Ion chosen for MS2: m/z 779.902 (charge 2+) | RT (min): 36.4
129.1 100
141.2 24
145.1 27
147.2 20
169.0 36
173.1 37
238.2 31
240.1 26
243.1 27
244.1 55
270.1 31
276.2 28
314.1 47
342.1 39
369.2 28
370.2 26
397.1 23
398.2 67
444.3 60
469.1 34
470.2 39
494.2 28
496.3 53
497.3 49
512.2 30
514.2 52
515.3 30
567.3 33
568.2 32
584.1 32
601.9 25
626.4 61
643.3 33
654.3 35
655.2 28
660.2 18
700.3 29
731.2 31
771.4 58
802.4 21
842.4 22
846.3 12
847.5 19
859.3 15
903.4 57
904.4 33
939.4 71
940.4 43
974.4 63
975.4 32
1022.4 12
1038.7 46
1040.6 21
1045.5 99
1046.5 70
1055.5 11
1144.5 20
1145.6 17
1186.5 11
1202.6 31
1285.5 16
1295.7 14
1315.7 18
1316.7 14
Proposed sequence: TAAGNVAAGAAQNAFKP, 99%
Chemical formula: C67H107N21O22 | Theoretical neutral mass: 1557.7900 Da | Intensity explained: 38% | Bond coverage: 7 of 16 | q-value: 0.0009 | Residues whose order the peaks leave open: T1-A2, G4-N5, A10-P17
Marked peaks: 846.3 = y8 | 903.4 = y9 | 974.4 = y10 | 1045.5 = y11 | 1144.5 = y12 | 1315.7 = y14 | 173.1 = b2 | 514.2 = b6 | 444.3 = y4-H2O | 397.1 = b5-H2O | 398.2 = b5-NH3 | 496.3 = b6-H2O | 567.3 = b7-H2O | 145.1 = a2 | 244.1 = y2 or b3 | 904.4 = y9 M+1 | 975.4 = y10 M+1 | 1046.5 = y11 M+1 | 1145.6 = y12 M+1 | 1316.7 = y14 M+1

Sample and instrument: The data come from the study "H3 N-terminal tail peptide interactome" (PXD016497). The sample analysed here came from Xenopus laevis. The sample: material: egg extract; extract: biotinylated H3.3 N-terminal tail peptide pull-down, streptavidin beads. For digestion, trypsin was used. The fragmentation method was HCD, and the measurements were made on Orbitrap Fusion. Fragment tolerance: 0.5 m/z.